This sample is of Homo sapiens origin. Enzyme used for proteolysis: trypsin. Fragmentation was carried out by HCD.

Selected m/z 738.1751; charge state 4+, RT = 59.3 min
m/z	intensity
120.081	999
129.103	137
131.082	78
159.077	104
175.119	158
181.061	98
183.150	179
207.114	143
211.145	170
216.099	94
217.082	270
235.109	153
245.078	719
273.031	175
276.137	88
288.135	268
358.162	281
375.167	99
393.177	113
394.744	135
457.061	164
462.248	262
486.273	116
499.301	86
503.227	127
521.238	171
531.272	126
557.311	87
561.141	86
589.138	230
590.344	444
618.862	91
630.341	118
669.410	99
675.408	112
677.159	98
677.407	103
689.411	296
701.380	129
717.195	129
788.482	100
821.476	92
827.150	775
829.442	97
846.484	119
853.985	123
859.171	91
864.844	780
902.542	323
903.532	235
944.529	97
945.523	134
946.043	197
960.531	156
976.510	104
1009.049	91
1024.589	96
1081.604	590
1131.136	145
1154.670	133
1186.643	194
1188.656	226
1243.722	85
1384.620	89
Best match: DEILGIANNRLIRIDLAVGDVVKTWR
Estimated confidence: probable, 90%
Runners-up: n/a
Modified residues: none; Molecular formula: C131H221N39O38; Theoretical neutral mass: 2948.6560 Da; Precursor error: +5.2 ppm; Share of listed intensity explained: 51%; Cleavages seen: 11 of 25; Neutral mass: 2948.671 Da
Ions assigned: y1 = 175.119 | a2 = 217.082 | b2 = 245.078 | TW internal = 288.135 | b3 = 358.162 | y6++ = 394.744 | y3 = 462.248 | y10-NH3++ = 557.311 | y4 = 590.344 | y24++++ = 677.159 | y24++++ isotope = 677.407 | y5 = 689.411 | y6 = 788.482 | y22+++ = 827.150 | b15++ = 853.985 | y23+++ = 864.844 | y24+++ = 902.542 | b17++ = 946.043 | y8 = 960.531 | b20++ = 1081.604 | b21++ = 1131.136 | y11 = 1243.722